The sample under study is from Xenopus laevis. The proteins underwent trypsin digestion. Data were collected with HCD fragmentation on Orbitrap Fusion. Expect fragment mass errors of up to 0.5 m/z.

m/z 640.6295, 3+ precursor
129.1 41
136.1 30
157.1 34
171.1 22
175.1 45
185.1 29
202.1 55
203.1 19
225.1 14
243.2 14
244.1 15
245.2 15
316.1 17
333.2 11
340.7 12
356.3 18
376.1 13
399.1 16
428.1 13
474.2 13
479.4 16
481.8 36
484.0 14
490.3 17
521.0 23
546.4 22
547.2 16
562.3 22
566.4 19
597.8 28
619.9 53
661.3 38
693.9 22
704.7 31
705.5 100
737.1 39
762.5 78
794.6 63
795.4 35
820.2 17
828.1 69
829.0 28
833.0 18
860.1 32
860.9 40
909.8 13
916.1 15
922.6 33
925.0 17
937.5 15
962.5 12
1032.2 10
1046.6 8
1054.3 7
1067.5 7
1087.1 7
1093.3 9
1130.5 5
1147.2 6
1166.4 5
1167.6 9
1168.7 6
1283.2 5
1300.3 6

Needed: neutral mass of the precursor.
The neutral mass is 1918.867 Da, from (m/z − 1.00728) × 3.

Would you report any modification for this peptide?
Modified: yes (oxidation on M6).

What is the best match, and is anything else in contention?
SNMDSM(ox)FEAYIGNLRR (99%)

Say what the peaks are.
136.1: imm(Y); 157.1: y1-H2O; 175.1: y1; 185.1: b2-NH3; 202.1: b2; 316.1: b3-NH3; 333.2: b3; 481.8: y8++; 546.4: y9++; 619.9: y10++; 693.9: y11++; 737.1: y12++; 794.6: y13++; 860.1: y14++; 962.5: y8

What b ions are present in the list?
b2 and b3.